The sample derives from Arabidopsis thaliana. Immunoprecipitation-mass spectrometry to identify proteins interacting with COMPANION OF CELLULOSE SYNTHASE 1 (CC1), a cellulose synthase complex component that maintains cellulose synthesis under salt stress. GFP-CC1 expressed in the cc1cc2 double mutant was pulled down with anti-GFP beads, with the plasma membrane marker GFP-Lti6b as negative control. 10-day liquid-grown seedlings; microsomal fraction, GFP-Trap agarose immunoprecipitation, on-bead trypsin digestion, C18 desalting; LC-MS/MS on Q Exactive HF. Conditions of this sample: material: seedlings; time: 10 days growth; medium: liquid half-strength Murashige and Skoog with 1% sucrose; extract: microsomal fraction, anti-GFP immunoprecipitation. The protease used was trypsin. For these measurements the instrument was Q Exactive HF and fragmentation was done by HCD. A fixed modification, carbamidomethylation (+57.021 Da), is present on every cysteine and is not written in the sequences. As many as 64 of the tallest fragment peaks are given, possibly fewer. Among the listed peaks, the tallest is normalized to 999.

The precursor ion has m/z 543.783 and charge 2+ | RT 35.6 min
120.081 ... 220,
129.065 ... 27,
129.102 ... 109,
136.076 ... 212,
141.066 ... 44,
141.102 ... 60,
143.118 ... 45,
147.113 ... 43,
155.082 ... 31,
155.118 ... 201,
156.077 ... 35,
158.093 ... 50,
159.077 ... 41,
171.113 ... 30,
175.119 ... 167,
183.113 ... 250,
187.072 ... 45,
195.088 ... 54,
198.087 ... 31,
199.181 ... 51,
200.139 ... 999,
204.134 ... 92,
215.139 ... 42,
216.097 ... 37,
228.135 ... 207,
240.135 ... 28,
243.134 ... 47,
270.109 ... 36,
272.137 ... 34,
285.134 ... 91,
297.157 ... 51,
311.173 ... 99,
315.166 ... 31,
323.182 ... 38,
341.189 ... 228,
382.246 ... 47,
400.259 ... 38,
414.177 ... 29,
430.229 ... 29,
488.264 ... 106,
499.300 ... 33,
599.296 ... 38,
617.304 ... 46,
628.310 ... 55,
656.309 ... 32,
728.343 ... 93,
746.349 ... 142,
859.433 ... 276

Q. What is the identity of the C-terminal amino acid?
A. The residue is lysine (K).

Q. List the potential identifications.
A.
* NLLEEFHGK (prob. 99%)

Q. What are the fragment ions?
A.
m/z 120.081: imm. F
m/z 129.102: y1-H2O
m/z 147.113: y1
m/z 195.088: internal HG
m/z 200.139: a2
m/z 204.134: y2
m/z 215.139: internal LE-CO
m/z 228.135: b2
m/z 243.134: internal LE
m/z 285.134: internal FH
m/z 323.182: y3-H2O
m/z 341.189: y3
m/z 414.177: internal EFH
m/z 488.264: y4
m/z 617.304: y5
m/z 728.343: y6-H2O
m/z 746.349: y6
m/z 859.433: y7